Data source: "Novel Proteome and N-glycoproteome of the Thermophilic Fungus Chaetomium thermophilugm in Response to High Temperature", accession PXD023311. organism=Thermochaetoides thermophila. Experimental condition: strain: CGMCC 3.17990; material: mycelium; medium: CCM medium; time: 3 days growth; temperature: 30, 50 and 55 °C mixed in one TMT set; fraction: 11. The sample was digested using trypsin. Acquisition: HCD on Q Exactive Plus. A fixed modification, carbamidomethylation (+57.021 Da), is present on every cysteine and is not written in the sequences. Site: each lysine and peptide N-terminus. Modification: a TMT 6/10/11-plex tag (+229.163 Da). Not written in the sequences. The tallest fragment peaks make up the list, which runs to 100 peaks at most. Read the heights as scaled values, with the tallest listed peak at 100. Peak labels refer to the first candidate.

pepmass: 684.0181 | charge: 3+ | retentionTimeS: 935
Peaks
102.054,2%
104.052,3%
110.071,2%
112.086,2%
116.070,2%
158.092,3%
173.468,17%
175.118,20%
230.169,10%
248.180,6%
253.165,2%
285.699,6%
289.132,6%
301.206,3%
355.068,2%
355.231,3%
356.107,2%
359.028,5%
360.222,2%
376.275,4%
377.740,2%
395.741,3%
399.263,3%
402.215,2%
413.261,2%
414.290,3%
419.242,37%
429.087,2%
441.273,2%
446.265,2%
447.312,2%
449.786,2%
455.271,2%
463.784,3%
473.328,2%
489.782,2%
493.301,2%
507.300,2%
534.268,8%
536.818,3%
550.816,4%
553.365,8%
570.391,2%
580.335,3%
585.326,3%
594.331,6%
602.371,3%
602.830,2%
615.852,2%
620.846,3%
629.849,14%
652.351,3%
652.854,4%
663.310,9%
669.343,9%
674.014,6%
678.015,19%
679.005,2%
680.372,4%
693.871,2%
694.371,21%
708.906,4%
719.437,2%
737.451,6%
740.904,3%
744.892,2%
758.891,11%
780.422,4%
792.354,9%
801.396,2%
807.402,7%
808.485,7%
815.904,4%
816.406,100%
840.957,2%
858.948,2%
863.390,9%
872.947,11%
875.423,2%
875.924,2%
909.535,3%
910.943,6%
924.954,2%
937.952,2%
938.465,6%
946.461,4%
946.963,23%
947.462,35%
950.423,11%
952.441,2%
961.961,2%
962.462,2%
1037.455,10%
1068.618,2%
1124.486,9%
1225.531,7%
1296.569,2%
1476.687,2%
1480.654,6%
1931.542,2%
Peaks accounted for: 175.118 y1, 419.242 y3, 534.268 y4, 663.310 y5, 792.354 y6, 863.390 y7, 950.423 y8, 1037.455 y9, 1124.486 y10, 1225.531 y11, 1296.569 y12, 1480.654 y14, 875.423 y16^2, 301.206 b1, 414.290 b2, 570.391 b3, 285.699 b3^2, 377.740 b5^2, 413.261 b6^2, 463.784 b7^2, 507.300 b8^2, 550.816 b9^2, 594.331 b10^2, 629.849 b11^2, 694.371 b12^2, 758.891 b13^2, 816.406 b14^2, 872.947 b15^2, 938.465 b16^2, 158.092 y1-17, 289.132 y2-17, 402.215 y3-17, 553.365 b3-17, 737.451 b5-17, 808.485 b6-17, 909.535 b7-17, 455.271 b7-17^2, 585.326 b10-18^2, 620.846 b11-18^2, 807.402 b14-18^2, 678.015 p-18^3, 102.054 imm(E), 104.052 imm(M), 112.086 imm(R-17), 230.169 whole tag, 875.924 y16^2+i
Top hit: AIRPSATSSSAEEDLMR
Confidence in the match: 0.99
Chemical formula: C81[13C]4H145N24[15N]O31S; Monoisotopic mass: 2049.0364 Da; Mass error: -1.9 ppm; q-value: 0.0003; Organism: Chaetomium thermophilum; Residues whose order the peaks leave open: P4-S5